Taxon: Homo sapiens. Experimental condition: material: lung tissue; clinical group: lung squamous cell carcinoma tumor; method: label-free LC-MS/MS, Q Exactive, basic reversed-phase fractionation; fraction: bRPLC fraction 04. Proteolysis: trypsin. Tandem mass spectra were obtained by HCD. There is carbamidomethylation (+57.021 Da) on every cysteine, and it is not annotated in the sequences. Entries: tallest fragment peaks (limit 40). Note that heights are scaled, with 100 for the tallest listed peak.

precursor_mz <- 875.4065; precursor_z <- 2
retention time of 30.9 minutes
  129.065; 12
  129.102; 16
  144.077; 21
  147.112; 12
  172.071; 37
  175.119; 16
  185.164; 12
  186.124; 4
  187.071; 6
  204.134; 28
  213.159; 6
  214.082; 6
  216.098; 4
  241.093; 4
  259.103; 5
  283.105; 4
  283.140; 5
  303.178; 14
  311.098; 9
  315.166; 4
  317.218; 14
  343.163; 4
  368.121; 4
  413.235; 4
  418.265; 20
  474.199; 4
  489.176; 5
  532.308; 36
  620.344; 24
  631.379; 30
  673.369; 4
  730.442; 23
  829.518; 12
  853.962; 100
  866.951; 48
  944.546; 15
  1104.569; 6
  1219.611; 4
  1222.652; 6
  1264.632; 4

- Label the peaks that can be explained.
  147.112 y1 +K; 204.134 y2 +G; 317.218 y3 +L; 418.265 y4 +T; 532.308 y5 +N; 631.379 y6 +V; 730.442 y7 +V; 829.518 y8 +V; 944.546 y9 +D; 1104.569 y10 +C; 172.071 b1 +[+43.0058]-Q; 259.103 b2 +S; 129.102 y1-H2O; 186.124 y2-H2O; 241.093 b2-H2O; 144.077 a1; 187.071 internal GE; 216.098 internal NT; 315.166 internal VNT; 474.199 internal CDVV; 489.176 internal NCDV

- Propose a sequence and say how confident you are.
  {"[+43.0058]-QSSGENCDVVVNTLGK": "99%"}

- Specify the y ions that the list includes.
  y1, y2, y3, y4, y5, y6, y7, y8, y9 and y10.